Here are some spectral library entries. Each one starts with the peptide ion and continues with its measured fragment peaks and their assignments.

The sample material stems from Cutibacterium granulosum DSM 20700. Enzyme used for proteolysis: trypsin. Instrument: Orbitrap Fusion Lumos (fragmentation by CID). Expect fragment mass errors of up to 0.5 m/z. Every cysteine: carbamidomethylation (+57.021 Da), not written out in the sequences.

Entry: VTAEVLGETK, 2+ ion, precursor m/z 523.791
846.52:999 = y8
514.63:609 = precursor-H2O++
434.26:601 = y4
847.51:416 = y8 isotope
613.37:362 = b6
201.13:341 = b2
547.32:317 = y5
646.40:260 = y6
345.21:219
775.42:216 = y7
500.29:201 = b5
401.23:190 = b4
515.30:170
173.15:153 = a2
248.16:147 = y2
701.40:140
719.41:140
831.57:140
799.47:118 = b8
595.36:110 = b6-H2O
947.55:104 = y9
548.26:102 = y5 isotope
505.85:94
435.28:91 = y4 isotope
254.19:88 = b3-H2O
377.18:75 = y3
452.46:74
832.53:74
614.39:72 = b6 isotope
647.43:72 = y6 isotope
416.27:71 = y4-H2O
720.34:69
474.42:68 = y9++
776.46:68 = y7 isotope
948.50:64 = y9 isotope
607.34:63
684.29:63
482.39:62 = b5-H2O
534.30:61
183.06:55 = b2-H2O
Match probability: 0.99